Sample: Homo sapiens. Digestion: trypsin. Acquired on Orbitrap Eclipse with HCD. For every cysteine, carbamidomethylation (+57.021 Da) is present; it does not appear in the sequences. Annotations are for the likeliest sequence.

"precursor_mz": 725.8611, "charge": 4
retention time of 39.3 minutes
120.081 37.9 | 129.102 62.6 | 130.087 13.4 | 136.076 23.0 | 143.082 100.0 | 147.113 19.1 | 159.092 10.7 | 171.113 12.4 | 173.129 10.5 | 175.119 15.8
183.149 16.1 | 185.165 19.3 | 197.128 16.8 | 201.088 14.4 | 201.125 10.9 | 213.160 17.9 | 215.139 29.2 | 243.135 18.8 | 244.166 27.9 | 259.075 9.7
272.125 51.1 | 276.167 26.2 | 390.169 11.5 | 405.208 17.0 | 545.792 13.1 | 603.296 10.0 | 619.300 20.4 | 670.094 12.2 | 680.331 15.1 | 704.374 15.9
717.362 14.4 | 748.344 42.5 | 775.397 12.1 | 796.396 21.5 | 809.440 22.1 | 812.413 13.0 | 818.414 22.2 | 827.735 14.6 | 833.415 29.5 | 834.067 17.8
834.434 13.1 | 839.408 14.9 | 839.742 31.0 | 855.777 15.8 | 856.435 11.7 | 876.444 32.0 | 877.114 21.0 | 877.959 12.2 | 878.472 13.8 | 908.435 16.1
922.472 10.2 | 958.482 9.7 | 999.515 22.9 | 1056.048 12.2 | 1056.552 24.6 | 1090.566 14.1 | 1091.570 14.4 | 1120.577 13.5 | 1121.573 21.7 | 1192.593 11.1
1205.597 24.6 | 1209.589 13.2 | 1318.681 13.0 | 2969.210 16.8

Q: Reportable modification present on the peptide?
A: Yes. To be listed: oxidation on M6.

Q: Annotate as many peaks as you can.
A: 175.119 -> y1 +R; 276.167 -> y2 +T; 405.208 -> y3 +E; 619.300 -> y5 +VD; 748.344 -> y6 +E; 876.444 -> y7 +K; 1090.566 -> y9 +TL; 545.792 -> y9²⁺; 1205.597 -> y10 +D; 603.296 -> y10²⁺; 1318.681 -> y11 +I; 809.440 -> y14²⁺ +SLV; 877.959 -> y15²⁺ +H; 999.515 -> y17²⁺ +NE; 1056.048 -> y18²⁺ +L; 704.374 -> y18³⁺; 1120.577 -> y19²⁺ +E; 796.396 -> y20³⁺ +M[Oxidation]; 839.408 -> y21³⁺ +E; 877.114 -> y22³⁺ +L; 143.082 -> b2 +AA; 272.125 -> b3 +E; 173.129 -> internal SL-CO; 185.165 -> internal LV-CO; 197.128 -> internal TL-H2O; 201.088 -> internal AE; 201.125 -> internal SL; 213.160 -> internal LV; 215.139 -> internal TL; 243.135 -> internal EL; 390.169 -> internal LEM[Oxidation]; 839.742 -> y21³⁺ M+1; 1056.552 -> y18²⁺ M+1; 1091.570 -> y9 M+1

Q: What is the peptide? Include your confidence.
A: AAELEM[Oxidation]ELNEHSLVIDTLKEVDETR
Confidence in the match: 99%

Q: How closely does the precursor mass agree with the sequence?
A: The expected m/z is 725.8603, making the error +1.1 ppm.

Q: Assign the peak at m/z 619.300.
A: The m/z 619.300 peak is y5, meaning the last 5 residues (VDETR), charge 1+.